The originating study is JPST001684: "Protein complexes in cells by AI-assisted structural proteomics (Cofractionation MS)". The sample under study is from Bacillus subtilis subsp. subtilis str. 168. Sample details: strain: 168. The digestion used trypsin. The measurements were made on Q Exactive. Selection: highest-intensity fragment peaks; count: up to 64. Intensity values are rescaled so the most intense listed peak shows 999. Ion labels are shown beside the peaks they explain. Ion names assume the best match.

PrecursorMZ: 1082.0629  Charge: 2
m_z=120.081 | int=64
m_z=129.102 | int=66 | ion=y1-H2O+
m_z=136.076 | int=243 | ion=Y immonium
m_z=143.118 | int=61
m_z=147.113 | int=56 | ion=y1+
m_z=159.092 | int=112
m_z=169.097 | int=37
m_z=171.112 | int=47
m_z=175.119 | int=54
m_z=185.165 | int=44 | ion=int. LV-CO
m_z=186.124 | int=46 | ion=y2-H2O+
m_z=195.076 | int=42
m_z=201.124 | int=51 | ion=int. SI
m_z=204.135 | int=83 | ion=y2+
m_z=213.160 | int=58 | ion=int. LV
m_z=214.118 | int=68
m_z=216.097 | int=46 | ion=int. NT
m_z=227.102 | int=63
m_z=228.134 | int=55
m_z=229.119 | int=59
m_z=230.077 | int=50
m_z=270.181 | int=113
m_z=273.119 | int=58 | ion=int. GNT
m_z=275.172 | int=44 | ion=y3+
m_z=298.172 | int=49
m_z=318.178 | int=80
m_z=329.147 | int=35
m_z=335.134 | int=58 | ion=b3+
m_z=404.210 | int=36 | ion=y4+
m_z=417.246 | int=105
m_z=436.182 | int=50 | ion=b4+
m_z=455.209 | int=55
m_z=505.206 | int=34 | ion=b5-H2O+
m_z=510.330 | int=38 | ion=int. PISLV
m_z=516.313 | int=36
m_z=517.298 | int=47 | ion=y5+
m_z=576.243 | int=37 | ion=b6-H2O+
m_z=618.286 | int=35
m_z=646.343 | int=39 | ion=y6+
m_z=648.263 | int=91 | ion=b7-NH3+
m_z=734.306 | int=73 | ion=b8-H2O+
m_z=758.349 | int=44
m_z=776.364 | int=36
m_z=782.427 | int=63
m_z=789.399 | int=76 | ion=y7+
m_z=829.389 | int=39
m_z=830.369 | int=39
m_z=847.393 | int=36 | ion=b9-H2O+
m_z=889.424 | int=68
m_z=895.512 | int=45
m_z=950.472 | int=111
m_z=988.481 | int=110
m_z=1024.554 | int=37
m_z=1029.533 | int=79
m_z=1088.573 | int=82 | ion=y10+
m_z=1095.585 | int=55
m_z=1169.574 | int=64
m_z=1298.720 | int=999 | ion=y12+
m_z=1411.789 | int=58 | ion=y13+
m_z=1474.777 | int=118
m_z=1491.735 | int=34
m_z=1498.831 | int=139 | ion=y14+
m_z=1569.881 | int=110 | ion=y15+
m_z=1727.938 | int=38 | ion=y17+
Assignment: YGNTSAASIPISLVE(+14.02)ELEAGK [likely] / YGNTSAASIPISLVEE(+14.02)LEAGK [unlikely]
Protein: Beta-ketoacyl-[acyl-carrier-protein] synthase III 1 (fabHA, O34746); Species: Bacillus subtilis